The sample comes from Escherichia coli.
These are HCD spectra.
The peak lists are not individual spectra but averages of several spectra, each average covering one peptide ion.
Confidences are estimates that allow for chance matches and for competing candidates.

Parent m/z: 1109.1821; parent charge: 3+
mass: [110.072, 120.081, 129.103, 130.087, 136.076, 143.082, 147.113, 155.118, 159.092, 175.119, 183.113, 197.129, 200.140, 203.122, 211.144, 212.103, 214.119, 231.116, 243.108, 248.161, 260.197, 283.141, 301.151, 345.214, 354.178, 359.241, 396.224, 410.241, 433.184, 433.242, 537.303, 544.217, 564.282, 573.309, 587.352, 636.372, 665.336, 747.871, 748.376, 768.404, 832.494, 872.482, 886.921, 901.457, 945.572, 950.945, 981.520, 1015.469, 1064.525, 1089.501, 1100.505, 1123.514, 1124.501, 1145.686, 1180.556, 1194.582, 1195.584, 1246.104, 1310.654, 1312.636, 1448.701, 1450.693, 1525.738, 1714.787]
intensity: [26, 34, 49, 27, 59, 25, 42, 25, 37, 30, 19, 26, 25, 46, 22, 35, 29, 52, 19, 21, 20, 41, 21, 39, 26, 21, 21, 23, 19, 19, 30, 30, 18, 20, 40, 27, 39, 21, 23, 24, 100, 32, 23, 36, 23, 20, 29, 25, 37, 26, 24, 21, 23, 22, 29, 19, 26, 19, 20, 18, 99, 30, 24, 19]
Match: AAASALTDN(+0.98)IC(+57.02)FIDFHEPGSGYDAVDIDLAR (fairly high, 90%)
Formula: C145H217N37O51S | Explained intensity: 25% | Protein: HTH-type transcriptional regulator EbgR (ebgR, P06846) | Protein positions: 130-160 | Species: Escherichia coli | Order not fixed by the main ion series: A5-E17, P18-D23, A24-D26, I27-D28, L29-A30
Identified fragments: 175.119 y(1) +R | 359.241 y(3) +LA | 587.352 y(5) +ID | 872.482 y(8) +AVD | 1448.701 y(14) | 143.082 b(2) +AA | 214.119 b(3) +A | 301.151 b(4) +S | 283.141 b(4)-H2O | 354.178 b(5)-H2O | 110.072 immonium H | 120.081 immonium F | 136.076 immonium Y